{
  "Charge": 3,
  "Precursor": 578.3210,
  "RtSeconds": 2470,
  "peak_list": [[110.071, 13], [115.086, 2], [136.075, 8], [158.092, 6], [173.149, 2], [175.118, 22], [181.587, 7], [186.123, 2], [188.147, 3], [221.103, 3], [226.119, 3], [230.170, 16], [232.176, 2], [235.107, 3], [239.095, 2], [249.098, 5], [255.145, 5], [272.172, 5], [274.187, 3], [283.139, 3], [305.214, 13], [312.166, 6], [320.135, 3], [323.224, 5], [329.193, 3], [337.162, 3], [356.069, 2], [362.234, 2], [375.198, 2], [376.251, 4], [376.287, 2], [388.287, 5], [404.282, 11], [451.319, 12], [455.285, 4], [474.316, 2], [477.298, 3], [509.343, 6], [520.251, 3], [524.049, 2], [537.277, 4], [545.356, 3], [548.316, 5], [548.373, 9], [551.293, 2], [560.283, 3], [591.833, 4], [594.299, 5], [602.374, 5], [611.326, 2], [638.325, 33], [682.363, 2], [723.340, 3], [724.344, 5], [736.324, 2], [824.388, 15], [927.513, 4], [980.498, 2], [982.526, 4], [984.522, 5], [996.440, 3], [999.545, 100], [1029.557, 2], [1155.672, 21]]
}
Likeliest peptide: [TMTpro]-K[TMTpro]GDAN[Deamidated]SYNVR
How sure: 99%
Mods: a TMTpro tag on the N-terminus, a TMTpro tag on K1 and deamidation on N5; Molecular formula: C62[13C]14H123N17[15N]4O24; Calculated mass: 1731.9401 Da; Share of listed intensity explained: 26%; Bond coverage: 6 of 9; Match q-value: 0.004; Protein: Ephrin type-A receptor 2 (Epha2, Q03145); Precursor neutral mass: 1731.941 Da
Marked peaks:
ion	m/z
imm Y	136.075
y1-NH3	158.092
y1	175.118
y2	274.187
intact tag	305.214
b3^2	455.285
b5^2	548.316
y4	551.293
b6^2	591.833
y5	638.325
y6-NH3	736.324
y7	824.388
y9	996.440

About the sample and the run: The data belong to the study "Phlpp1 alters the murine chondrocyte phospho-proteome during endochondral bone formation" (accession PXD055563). The sample under study is from Mus musculus. The sample: material: chondrocytes; extract: total protein (unenriched); fraction: 04. Proteins were proteolysed with trypsin. The mass spectrometer used for acquisition was Orbitrap Fusion Lumos.